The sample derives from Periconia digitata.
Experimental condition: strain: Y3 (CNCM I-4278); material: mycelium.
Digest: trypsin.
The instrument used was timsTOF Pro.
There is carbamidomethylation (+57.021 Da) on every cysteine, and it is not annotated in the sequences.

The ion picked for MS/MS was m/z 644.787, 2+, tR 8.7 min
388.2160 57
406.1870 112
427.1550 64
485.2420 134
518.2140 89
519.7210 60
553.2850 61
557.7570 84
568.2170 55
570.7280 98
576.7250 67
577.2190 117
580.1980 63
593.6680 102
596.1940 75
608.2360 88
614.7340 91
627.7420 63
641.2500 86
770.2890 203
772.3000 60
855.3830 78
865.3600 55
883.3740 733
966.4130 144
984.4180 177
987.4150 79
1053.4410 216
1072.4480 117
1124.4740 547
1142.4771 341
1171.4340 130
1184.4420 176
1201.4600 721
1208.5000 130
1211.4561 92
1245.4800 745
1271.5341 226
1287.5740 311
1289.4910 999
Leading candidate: ASEHSEEITSAQ (fairly high, 85%)
Molecular formula: C51H81N15O24 | Theoretical neutral mass: 1287.5579 Da | Share of listed intensity explained: 34% | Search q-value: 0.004 | Protein match: Uncharacterized protein (PDIGIT_LOCUS7175, A0A9W4UFV2) | Stretches of unproven order: A1-E6, S10-A11
Peak assignments:
388.2160 57 unassigned
406.1870 112 y4
427.1550 64 unassigned
485.2420 134 unassigned
518.2140 89 unassigned
519.7210 60 unassigned
553.2850 61 unassigned
557.7570 84 unassigned
568.2170 55 unassigned
570.7280 98 unassigned
576.7250 67 unassigned
577.2190 117 unassigned
580.1980 63 unassigned
593.6680 102 unassigned
596.1940 75 unassigned
608.2360 88 unassigned
614.7340 91 unassigned
627.7420 63 unassigned
641.2500 86 b6
770.2890 203 b7
772.3000 60 unassigned
855.3830 78 a8
865.3600 55 b8-H2O
883.3740 733 b8
966.4130 144 b9-H2O
984.4180 177 b9
987.4150 79 unassigned
1053.4410 216 b10-H2O
1072.4480 117 unassigned
1124.4740 547 b11-H2O
1142.4771 341 b11
1171.4340 130 unassigned
1184.4420 176 unassigned
1201.4600 721 unassigned
1208.5000 130 unassigned
1211.4561 92 unassigned
1245.4800 745 unassigned
1271.5341 226 unassigned
1287.5740 311 unassigned
1289.4910 999 unassigned